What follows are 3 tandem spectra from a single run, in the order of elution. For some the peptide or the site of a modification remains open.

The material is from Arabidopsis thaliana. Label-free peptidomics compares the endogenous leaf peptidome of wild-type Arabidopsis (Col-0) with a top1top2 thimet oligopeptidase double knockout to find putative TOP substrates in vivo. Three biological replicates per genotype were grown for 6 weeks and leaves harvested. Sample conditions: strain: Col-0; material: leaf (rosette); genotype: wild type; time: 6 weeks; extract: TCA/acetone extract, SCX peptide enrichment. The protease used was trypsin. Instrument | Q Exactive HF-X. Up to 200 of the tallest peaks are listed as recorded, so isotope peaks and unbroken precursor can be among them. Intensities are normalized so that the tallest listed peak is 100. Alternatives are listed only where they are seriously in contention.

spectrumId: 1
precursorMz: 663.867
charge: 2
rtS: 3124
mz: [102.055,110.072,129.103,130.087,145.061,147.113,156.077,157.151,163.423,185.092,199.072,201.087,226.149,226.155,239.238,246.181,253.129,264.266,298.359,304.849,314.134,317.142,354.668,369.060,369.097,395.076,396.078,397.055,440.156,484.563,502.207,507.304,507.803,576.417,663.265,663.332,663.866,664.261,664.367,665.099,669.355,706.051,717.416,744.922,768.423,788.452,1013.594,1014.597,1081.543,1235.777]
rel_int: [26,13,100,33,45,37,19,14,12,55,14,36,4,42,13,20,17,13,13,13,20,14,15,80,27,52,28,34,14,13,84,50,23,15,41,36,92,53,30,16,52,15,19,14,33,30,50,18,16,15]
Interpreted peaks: 147.113 y1 | 246.181 y2 | 717.416 y7 | 788.452 y8 | 1013.594 y10 | 507.304 y10^2 | 185.092 b2 | 314.134 b3 | 1081.543 b11 | 129.103 y1-H2O | 130.087 y1-NH3 | 663.866 p^2 | 102.055 Imm-E | 507.803 y10^2 isotope | 664.367 p^2 isotope | 1014.597 y10 isotope
Matches:
#1 [Acetyl]-AAEPKAATAEVVK: high, 99%
Mods: acetylation on the N-terminus
Matched intensity: 40%
Source protein: Protein DELETION OF SUV3 SUPPRESSOR 1(I) (DSS1(I), Q9XIR8)

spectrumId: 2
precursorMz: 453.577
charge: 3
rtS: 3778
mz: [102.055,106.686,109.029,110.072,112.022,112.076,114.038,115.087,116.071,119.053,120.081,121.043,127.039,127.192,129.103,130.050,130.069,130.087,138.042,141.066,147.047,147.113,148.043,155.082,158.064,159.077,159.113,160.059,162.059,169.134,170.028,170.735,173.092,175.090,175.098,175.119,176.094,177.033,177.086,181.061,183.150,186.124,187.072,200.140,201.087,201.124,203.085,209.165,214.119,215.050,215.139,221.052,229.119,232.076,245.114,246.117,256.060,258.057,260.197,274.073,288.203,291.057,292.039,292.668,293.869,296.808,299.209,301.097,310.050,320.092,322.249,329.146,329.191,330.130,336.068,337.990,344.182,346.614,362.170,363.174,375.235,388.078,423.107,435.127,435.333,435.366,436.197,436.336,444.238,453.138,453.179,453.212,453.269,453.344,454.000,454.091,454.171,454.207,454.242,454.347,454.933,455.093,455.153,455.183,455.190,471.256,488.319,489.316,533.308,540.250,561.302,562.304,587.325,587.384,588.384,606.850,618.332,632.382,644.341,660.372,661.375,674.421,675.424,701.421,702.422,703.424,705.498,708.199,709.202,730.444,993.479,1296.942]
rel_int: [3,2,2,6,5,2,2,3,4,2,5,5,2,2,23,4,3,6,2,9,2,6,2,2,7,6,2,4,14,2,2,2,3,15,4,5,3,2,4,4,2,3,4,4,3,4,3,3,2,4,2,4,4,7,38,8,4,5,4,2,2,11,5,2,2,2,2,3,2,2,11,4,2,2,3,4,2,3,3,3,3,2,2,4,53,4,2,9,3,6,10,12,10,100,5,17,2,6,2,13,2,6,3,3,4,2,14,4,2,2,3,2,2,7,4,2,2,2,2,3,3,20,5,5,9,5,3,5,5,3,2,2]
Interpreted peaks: 175.119 y1 | 288.203 y2 | 375.235 y3 | 488.319 y4 | 730.444 y6 | 644.341 y11^2 | 201.087 b2 | 330.130 b3 | 173.092 a2 | 102.055 Imm-E
Matches:
#1 AEELEGELISLR: fairly high, 90%
Mods: none
Matched intensity: 5%

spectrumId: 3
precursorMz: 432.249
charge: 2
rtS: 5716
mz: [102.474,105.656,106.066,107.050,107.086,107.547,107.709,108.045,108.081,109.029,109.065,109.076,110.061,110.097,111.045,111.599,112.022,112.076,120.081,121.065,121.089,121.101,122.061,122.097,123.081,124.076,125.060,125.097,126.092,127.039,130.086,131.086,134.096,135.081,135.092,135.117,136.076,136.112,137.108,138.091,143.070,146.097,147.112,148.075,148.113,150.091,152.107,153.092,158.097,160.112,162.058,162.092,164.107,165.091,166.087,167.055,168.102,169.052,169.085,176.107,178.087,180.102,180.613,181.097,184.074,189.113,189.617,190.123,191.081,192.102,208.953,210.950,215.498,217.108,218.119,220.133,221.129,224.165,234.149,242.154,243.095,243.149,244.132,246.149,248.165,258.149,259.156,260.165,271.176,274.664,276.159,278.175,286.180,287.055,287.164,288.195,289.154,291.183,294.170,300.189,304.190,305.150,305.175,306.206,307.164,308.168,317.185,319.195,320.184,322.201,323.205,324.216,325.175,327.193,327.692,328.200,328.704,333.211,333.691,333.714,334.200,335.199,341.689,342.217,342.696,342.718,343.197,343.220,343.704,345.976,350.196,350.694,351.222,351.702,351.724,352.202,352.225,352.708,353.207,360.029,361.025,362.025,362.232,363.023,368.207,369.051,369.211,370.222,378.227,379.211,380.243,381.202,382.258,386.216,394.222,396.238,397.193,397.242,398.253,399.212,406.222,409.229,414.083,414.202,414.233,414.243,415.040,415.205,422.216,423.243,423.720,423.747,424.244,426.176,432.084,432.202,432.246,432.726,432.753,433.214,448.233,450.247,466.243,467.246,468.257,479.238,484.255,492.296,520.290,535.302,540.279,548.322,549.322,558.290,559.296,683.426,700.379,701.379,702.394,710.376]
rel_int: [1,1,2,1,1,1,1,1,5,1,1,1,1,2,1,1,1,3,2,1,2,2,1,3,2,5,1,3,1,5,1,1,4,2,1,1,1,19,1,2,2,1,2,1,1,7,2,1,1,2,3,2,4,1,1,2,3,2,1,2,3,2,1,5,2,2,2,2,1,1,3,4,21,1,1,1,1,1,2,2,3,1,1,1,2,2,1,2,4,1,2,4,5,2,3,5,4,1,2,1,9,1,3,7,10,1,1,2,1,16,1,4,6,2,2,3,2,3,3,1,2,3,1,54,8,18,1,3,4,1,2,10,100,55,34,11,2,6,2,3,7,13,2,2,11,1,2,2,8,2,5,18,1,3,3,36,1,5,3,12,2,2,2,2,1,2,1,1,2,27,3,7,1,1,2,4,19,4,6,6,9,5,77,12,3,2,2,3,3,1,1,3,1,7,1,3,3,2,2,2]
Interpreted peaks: no assignments
Matches: unknown